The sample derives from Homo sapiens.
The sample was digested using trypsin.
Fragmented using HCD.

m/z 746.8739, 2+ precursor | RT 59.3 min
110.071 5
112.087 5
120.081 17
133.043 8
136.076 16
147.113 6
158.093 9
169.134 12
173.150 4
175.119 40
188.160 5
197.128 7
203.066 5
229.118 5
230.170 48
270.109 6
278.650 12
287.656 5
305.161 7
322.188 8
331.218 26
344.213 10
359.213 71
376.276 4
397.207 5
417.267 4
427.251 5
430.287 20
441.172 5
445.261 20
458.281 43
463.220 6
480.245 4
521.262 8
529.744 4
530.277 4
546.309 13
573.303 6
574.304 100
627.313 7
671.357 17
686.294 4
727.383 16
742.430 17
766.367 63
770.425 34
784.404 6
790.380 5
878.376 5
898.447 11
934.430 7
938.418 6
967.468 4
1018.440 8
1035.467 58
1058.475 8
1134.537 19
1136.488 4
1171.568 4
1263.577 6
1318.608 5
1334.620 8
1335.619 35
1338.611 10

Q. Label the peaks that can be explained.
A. 112.087 (R-17 immonium), 120.081 (F immonium), 133.043 (C(cam) immonium), 158.093 (y1-17), 169.134 (internal VP-28), 175.119 (y1), 197.128 (internal VP), 230.170 (intact tag), 270.109 (internal PGD), 305.161 (y2-17), 322.188 (y2), 331.218 (a1), 359.213 (b1), 430.287 (a2), 441.172 (internal PGDGN), 458.281 (b2), 727.383 (b5), 766.367 (y6), 784.404 (b6), 898.447 (b7), 938.418 (y8), 1018.440 (y9-17), 1035.467 (y9), 1058.475 (b8), 1134.537 (y10), 1171.568 (b9)

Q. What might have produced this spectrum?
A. (+229.16)-EVPGDGNC(+57.02)LFR (confidence 99%)

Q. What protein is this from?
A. OTU domain-containing protein 3 (OTUD3, Q5T2D3), residues 69 to 79.

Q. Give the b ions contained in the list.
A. b1, b2, b5, b6, b7, b8 and b9.

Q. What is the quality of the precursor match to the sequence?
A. The expected m/z is 746.8744, making the error -0.7 ppm.